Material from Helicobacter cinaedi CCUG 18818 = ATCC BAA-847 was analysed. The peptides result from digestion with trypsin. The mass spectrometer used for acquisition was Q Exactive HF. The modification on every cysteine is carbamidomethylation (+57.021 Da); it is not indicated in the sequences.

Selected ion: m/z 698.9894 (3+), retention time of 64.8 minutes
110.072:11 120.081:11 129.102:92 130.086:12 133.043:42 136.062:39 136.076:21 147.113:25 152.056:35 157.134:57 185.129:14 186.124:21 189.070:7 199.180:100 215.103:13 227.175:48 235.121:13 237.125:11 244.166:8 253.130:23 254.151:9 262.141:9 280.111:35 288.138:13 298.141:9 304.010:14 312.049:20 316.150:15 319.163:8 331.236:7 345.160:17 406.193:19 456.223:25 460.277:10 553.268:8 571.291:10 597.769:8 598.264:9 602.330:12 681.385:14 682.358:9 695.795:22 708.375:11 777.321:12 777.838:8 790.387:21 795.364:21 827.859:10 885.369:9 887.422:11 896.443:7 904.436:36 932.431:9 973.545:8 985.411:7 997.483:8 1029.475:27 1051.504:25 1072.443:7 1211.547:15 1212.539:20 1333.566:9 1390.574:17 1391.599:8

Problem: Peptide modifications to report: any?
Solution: No modification to report.

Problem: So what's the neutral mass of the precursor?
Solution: The neutral mass is 2093.946 Da, from (m/z − 1.00728) × 3.

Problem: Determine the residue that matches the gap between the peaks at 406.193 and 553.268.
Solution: Taking the difference yields 147.075, in agreement with phenylalanine (F), residue mass 147.068.

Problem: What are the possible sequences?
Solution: IIVDTYGGSCPHGGGAFSGKD (confidence 0.99)

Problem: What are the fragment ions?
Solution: 262.141 [y2], 319.163 [y3], 406.193 [y4], 553.268 [y5], 795.364 [y9], 932.431 [y10], 1029.475 [y11], 1333.566 [y14], 1390.574 [y15], 695.795 [y15^2+], 777.321 [y16^2+], 827.859 [y17^2+], 885.369 [y18^2+], 227.175 [b2], 199.180 [a2], 298.141 [internal VDT-H2O], 316.150 [internal VDT], 110.072 [imm(H)], 120.081 [imm(F)], 133.043 [imm(C(cam))], 136.076 [imm(Y)]

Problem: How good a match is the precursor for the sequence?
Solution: Theoretical m/z 698.9898; mass error -0.6 ppm.

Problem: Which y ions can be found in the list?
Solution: y2, y3, y4, y5, y9, y10, y11, y14, y15, y16, y17 and y18.

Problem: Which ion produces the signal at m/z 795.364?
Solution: Assignment for m/z 795.364: y9, i.e. the last 9 residues (GGGAFSGKD), charge 1+.

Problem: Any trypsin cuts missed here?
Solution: Missed sites: 1, after K20.